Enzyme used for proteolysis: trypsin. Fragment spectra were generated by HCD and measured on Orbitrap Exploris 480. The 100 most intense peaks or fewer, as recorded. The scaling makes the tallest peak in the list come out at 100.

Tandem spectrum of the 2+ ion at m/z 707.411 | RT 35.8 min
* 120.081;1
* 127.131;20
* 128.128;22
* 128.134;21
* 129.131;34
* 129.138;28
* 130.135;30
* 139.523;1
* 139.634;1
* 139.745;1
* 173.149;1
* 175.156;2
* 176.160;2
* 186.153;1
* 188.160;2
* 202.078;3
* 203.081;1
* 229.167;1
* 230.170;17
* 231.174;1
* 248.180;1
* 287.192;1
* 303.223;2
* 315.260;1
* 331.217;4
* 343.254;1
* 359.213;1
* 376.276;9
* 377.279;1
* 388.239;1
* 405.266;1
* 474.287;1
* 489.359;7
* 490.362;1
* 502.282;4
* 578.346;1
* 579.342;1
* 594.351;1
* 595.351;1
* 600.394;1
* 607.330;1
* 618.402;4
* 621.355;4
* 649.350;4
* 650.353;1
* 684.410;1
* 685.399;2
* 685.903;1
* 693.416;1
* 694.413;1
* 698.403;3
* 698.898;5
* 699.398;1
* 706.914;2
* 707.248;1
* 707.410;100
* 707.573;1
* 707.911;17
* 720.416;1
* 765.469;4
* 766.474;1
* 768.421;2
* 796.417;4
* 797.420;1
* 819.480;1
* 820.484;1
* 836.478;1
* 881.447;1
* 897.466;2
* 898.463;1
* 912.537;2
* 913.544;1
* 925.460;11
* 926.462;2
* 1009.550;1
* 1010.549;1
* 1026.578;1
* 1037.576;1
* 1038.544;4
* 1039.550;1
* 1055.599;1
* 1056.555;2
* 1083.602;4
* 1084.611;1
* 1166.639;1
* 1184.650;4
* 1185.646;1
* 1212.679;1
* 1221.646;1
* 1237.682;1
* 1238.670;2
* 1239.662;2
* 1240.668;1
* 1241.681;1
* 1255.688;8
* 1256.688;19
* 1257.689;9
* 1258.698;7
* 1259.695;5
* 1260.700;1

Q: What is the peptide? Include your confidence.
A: {"(+229.16)-TGNFFEIK(+229.16)": 0.99}

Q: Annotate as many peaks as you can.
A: y1 at 376.276 | y2 at 489.359 | y3 at 618.402 | y4 at 765.469 | y5 at 912.537 | y6 at 1026.578 | y7 at 1083.602 | b1 at 331.217 | b2 at 388.239 | b3 at 502.282 | b4 at 649.350 | b5 at 796.417 | b6 at 925.460 | b7 at 1038.544 | y3-H2O at 600.394 | y6-NH3 at 1009.550 | a1 at 303.223 | a3 at 474.287 | a4 at 621.355 | a5 at 768.421 | a6 at 897.466 | a7 at 1010.549 | parent-H2O 2+ at 698.403 | parent-NH3 2+ at 698.898 | parent 2+ at 707.410 | F immonium at 120.081 | whole tag at 230.170 | reporter at 127.131 | reporter at 128.128 | reporter at 128.134 | reporter at 129.131 | reporter at 129.138 | reporter at 130.135 | whole tag iso1 at 231.174 | y1 iso1 at 377.279 | y2 iso1 at 490.362 | b4 iso1 at 650.353 | parent-NH3 2+ iso1 at 699.398 | parent 2+ iso1 at 707.911 | y4 iso1 at 766.474 | b5 iso1 at 797.420 | a6 iso1 at 898.463 | y5 iso1 at 913.544 | b6 iso1 at 926.462 | b7 iso1 at 1039.550 | y7 iso1 at 1084.611

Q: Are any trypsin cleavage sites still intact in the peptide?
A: None present.